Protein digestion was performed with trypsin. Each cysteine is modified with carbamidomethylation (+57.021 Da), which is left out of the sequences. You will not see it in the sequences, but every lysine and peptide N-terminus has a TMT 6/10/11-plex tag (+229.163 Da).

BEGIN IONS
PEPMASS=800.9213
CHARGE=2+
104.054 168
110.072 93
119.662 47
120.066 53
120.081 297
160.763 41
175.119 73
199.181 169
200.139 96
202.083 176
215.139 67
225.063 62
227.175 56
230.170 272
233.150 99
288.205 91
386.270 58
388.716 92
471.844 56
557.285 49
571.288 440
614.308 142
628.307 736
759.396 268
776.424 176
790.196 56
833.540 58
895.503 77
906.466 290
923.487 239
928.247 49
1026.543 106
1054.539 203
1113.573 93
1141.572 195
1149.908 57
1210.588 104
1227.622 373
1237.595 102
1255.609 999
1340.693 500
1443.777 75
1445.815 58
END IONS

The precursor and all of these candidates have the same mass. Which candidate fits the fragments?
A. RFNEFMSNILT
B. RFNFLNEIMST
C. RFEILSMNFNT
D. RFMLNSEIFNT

A, peptide RFNEFMSNILT.

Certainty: near certain
Labelled peaks: immonium M = 104.054, y1 = 120.066, immonium F = 120.081, int IL-28 = 199.181, int SN = 202.083, y2-18 = 215.139, int IL = 227.175, tag ion = 230.170, y2 = 233.150, b1 = 386.270, b7^2 = 571.288, b8^2 = 628.307, b4-17 = 759.396, b4 = 776.424, a5 = 895.503, b5-17 = 906.466, b5 = 923.487, a6 = 1026.543, b6 = 1054.539, a7 = 1113.573, b7 = 1141.572, a8 = 1227.622, b8-18 = 1237.595, b8 = 1255.609